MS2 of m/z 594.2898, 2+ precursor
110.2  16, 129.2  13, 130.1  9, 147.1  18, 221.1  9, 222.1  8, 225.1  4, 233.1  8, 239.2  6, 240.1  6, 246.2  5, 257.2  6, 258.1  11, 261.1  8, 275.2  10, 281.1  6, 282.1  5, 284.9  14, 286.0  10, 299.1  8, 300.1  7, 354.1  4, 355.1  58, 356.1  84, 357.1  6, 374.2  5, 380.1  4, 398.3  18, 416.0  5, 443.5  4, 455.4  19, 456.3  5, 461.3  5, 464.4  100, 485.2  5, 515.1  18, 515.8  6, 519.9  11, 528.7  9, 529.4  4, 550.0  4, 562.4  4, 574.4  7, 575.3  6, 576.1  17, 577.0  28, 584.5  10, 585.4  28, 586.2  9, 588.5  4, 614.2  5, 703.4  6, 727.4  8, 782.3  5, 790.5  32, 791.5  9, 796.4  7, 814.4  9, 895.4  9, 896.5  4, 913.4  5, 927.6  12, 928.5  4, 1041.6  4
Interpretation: MEHSELSVQK
Estimated probability: 99%
Next best: none close
Monoisotopic mass: 1186.5652 Da | Share of listed intensity explained: 52% | Cleavages seen: 9 of 9 | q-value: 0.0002 | Species: Ruminiclostridium cellulolyticum | Residues the ladder does not order: none
Interpreted peaks: imm(H) = 110.2 | y1-H2O = 129.2 | y1 = 147.1 | a2 = 233.1 | y2-H2O = 257.2 | y2-NH3 = 258.1 | b2 = 261.1 | y2 = 275.2 | y3 = 374.2 | b3-H2O = 380.1 | b3 = 398.3 | y8-H2O++ = 455.4 | y4 = 461.3 | y8++ = 464.4 | b4 = 485.2 | y9-H2O++ = 519.9 | y9++ = 528.7 | y5 = 574.4 | p-H2O++ = 585.4 | b5 = 614.2 | y6 = 703.4 | b6 = 727.4 | y7 = 790.5 | y7 isotope = 791.5 | b7-H2O = 796.4 | b7 = 814.4 | b8-H2O = 895.4 | b8-H2O isotope = 896.5 | b8 = 913.4 | y8 = 927.6 | y8 isotope = 928.5 | b9 = 1041.6

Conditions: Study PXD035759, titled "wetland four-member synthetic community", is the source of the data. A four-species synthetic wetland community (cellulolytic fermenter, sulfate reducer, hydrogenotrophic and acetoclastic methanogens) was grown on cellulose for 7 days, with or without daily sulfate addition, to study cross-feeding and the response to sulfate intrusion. Sample conditions: organism: Ruminiclostridium cellulolyticum + Desulfovibrio vulgaris + Methanospirillum hungatei + Methanosaeta concilii; strain: H10 + Hildenborough + JF-1 + GP6; material: cells (quad-culture cell pellet); medium: modified VM medium with 10 g/L cellulose. Enzymatic digestion was performed using trypsin. Spectra were acquired by HCD fragmentation; the instrument was LTQ Orbitrap Elite. Expect fragment mass errors of up to 0.5 m/z.